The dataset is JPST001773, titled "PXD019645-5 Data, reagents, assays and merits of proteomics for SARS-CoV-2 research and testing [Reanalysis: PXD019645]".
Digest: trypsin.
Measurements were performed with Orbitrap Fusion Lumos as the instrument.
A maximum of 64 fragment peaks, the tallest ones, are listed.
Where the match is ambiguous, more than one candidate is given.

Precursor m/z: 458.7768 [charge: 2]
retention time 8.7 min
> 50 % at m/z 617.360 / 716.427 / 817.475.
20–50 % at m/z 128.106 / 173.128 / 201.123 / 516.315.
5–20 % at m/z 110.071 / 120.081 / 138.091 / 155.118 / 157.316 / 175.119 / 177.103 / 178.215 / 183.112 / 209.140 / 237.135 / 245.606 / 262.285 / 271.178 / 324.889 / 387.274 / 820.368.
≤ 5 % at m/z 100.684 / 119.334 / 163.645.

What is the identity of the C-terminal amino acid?
That is arginine (R).

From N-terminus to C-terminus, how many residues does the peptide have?
8 residues in total.

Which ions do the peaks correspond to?
175.119 (y1); 387.274 (y3); 516.315 (y4); 617.360 (y5); 716.427 (y6); 817.475 (y7); 201.123 (b2); 271.178 (y2-NH3); 183.112 (b2-H2O); 173.128 (a2)

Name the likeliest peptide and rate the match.
VTVTEVLR (confidence 0.99)

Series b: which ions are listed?
b2.

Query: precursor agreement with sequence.
Referenced to the computed m/z of 458.7767, the error is +0.1 ppm.